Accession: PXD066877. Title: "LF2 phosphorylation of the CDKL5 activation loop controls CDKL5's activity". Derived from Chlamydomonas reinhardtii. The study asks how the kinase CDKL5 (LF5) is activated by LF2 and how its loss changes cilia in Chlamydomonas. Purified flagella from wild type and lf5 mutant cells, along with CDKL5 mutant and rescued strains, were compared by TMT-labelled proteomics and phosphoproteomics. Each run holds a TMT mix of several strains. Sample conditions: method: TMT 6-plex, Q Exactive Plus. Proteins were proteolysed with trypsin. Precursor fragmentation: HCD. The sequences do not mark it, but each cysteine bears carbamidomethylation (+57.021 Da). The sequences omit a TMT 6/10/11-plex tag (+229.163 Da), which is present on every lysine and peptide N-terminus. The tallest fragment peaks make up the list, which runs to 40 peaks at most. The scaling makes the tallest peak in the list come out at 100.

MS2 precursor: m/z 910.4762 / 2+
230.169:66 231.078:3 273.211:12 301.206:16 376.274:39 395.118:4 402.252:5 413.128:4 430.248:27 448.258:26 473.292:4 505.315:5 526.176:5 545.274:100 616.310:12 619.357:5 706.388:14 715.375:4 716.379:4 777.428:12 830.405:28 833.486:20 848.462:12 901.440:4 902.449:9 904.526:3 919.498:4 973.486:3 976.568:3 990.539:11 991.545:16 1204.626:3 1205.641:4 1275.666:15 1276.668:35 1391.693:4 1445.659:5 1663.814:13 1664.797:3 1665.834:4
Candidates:
1) AEDAVDAAAASNEK (99%)
Molecular formula: C70[13C]8H128N18[15N]2O29
Precursor mass error: +0.7 ppm
Bond coverage: 13 of 13
Protein's organism: Chlamydomonas reinhardtii
Fragment annotation:
- y1, 376.274
- y2, 505.315
- y3, 619.357
- y4, 706.388
- y5, 777.428
- y6, 848.462
- y7, 919.498
- y8, 990.539
- y10, 1204.626
- y11, 1275.666
- b1, 301.206
- b2, 430.248
- b3, 545.274
- b4, 616.310
- b5, 715.375
- b6, 830.405
- b7, 901.440
- a1, 273.211
- a2, 402.252
- tag ion, 230.169